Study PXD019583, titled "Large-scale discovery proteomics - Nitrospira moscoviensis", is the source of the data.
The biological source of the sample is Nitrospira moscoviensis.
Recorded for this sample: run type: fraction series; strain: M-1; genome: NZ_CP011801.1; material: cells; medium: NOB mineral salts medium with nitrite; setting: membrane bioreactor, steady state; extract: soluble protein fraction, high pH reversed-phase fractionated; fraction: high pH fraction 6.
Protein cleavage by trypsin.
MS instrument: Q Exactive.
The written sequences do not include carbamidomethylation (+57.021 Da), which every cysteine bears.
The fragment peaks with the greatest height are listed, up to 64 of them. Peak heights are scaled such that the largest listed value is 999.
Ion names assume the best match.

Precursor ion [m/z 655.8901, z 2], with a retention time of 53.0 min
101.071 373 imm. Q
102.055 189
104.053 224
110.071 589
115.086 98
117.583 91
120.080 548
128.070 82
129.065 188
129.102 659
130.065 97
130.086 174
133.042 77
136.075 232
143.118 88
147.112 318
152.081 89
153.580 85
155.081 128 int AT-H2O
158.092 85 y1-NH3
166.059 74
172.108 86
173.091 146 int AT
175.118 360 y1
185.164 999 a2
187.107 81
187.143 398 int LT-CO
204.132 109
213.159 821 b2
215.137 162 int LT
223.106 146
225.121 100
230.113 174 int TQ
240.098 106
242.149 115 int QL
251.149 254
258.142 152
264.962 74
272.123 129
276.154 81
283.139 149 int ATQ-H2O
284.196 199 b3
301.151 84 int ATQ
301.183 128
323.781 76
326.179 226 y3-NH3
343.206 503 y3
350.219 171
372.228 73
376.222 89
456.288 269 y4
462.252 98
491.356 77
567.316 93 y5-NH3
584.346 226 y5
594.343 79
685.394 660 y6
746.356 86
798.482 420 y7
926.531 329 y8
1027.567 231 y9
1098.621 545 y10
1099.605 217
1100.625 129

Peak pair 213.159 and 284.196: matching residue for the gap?
The gap amounts to 71.037; the matching residue is alanine (A) at residue mass 71.037.

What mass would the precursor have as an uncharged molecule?
That works out to 1309.766 Da: (m/z − 1.00728) × 2.

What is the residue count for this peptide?
Length: 12 residues.

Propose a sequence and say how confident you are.
LVATQLTQLPAR
Posterior probability: 0.99

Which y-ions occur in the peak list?
y1, y3, y4, y5, y6, y7, y8, y9 and y10.